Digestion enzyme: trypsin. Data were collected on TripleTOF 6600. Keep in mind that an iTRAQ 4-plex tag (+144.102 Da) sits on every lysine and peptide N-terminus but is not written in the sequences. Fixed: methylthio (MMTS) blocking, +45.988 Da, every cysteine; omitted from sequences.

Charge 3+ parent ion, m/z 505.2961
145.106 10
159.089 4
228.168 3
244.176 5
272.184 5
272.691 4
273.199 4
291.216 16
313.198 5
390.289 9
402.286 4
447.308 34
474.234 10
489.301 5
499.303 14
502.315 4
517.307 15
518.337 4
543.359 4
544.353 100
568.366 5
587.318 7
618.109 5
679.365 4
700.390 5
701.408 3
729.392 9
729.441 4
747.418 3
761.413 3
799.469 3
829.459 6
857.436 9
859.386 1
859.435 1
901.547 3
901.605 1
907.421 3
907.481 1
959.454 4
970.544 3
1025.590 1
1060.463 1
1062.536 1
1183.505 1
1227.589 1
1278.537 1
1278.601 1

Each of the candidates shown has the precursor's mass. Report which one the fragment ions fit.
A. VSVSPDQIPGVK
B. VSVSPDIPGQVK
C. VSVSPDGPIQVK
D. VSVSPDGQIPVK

It's A: VSVSPDQIPGVK. Matching b and y ions: 10 for A, 7 for B, 7 for C and 6 for D.

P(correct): 0.99
What each peak is: 291.216 y1, 390.289 y2, 447.308 y3, 544.353 y4, 499.303 y8(2+), 244.176 b1, 517.307 b4, 729.392 b6, 857.436 b7, 970.544 b8, 313.198 b2-H2O, 402.286 a3, 829.459 a7